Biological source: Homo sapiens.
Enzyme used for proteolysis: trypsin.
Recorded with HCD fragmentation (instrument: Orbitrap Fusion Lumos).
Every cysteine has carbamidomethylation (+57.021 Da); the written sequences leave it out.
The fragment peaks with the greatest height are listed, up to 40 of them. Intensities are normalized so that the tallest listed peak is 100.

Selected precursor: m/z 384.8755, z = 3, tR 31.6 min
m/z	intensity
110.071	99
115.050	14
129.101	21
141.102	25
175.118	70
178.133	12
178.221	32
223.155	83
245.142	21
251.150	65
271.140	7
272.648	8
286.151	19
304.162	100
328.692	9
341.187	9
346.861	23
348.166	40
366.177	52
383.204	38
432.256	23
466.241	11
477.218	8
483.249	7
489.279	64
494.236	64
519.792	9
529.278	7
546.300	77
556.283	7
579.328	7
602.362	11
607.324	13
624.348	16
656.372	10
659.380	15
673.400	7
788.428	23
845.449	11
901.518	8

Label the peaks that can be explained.
304.162 (y2), 110.071 (immonium H), 223.155 (a2), 546.300 (y3), 175.118 (y1), 251.150 (b2), 494.236 (b4), 366.177 (b3), 348.166 (b3-18), 286.151 (y2-18), 659.380 (y4), 607.324 (b5), 466.241 (a4), 579.328 (a5), 529.278 (y3-17)

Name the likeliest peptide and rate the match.
HIDQLK[GG]ER, probability 0.99

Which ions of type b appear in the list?
b2, b3, b4 and b5.